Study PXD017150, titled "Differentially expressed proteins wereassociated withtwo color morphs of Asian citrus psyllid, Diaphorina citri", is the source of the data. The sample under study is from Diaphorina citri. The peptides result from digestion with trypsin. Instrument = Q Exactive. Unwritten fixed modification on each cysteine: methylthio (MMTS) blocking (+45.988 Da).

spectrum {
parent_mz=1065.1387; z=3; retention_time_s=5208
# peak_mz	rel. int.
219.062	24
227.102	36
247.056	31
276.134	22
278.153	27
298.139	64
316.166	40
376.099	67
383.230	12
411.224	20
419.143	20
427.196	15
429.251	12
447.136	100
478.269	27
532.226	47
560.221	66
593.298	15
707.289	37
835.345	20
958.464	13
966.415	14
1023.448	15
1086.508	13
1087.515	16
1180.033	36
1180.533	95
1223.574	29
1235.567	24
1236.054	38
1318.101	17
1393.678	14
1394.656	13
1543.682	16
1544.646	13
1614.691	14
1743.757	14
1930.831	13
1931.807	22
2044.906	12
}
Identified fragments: y2+ = 278.15 | y4+ = 478.27 | y9+ = 1086.51 | y10+ = 1223.57 | y12+ = 1393.68 | y17+ = 1930.83 | y21++ = 1180.03 | b2+ = 247.06 | b3+ = 376.10 | b4+ = 447.14 | b5+ = 560.22 | b6+ = 707.29 | b7+ = 835.35 | a2+ = 219.06 | a4+ = 419.14 | a5+ = 532.23 | int(PE) = 227.10 | int(FQ) = 276.13 | int(PEA) = 298.14 | int(PAF) = 316.17 | int(PEAL) = 411.22 | int(PAFL) = 429.25 | y9+ M+1 = 1087.52 | y21++ M+1 = 1180.53
Top candidate: CPEALFQPAFLGMEACGIHETTYNSIMK (prob. 90%)
Theoretical neutral mass: 3192.3921 Da | Neutral mass: 3192.394 Da | Order not shown by the fragments: C1-P2, P8-L11, G12-C16, G17-I18, E20-N24, S25-I26, M27-K28